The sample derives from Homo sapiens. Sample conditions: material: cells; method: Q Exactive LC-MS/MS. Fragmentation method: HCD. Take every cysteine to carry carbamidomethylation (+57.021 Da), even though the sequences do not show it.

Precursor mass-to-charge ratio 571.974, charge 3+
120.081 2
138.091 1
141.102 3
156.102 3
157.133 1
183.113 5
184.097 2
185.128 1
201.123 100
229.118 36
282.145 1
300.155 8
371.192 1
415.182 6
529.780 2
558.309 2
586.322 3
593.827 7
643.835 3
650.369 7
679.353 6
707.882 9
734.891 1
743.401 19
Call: DLADIAAFFRSGFRK (0.90)
Elemental formula: C79H120N22O21
Monoisotopic mass: 1712.8998 Da
Matched intensity: 88%
Source protein: Triple functional domain protein (TRIO, O75962)
Position in protein: 42-56
Taxon: Homo sapiens
Order not shown by the fragments: D1-L2, A7-K15
Fragment assignments:
y9++	558.309
y10++	593.827
y11++	650.369
y12++	707.882
y13++	743.401
b2+	229.118
b3+	300.155
b4+	415.182
y13-NH3++	734.891
b3-H2O+	282.145
a2+	201.123
internal-LA-CO	157.133
internal-LA	185.128
internal-ADIA	371.192
imm. F	120.081